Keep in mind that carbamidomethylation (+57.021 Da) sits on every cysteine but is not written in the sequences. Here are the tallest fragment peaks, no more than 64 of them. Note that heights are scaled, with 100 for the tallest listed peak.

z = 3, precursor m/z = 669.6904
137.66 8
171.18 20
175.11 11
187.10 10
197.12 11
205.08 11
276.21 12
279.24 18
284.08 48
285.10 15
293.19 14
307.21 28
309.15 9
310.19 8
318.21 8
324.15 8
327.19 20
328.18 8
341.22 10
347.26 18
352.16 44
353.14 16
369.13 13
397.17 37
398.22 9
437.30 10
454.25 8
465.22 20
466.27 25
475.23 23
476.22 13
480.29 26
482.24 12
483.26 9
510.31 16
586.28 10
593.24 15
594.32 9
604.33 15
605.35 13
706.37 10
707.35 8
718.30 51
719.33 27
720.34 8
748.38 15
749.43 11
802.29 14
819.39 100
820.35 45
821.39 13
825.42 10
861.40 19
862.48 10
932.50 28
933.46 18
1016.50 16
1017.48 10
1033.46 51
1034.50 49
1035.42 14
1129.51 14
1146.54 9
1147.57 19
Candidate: FGFLPADILTLTNEQATR (high, 99%)
Modified residues: none | Theoretical neutral mass: 2006.0473 Da | Backbone bonds with an ion: 14 of 17 | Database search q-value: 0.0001 | Protein match: Peptidase C14, caspase catalytic subunit p20 (Tery_2624, Q111K5) | Precursor neutral mass: 2006.049 Da | Order not shown by the fragments: F1-G2, P5-D7
Annotated peaks: 175.11 y1, 187.10 b2-H2O, 205.08 b2, 276.21 y2, 324.15 a3, 347.26 y3, 352.16 b3, 465.22 b4, 475.23 y4, 604.33 y5, 718.30 y6, 719.33 y6 isotope, 748.38 b7, 802.29 y7-NH3, 819.39 y7, 820.35 y7 isotope, 861.40 b8, 862.48 b8 isotope, 932.50 y8, 933.46 y8 isotope, 1016.50 y9-NH3, 1017.48 y9-NH3 isotope, 1033.46 y9, 1129.51 y10-NH3, 1146.54 y10

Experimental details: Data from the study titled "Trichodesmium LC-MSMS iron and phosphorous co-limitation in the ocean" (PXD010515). Sampled organism(s): Trichodesmium erythraeum IMS101. Recorded for this sample: strain: IMS101. The protein sample was treated with trypsin for digestion. Recorded on Orbitrap Fusion. Fragment m/z values are accurate only to about 0.5.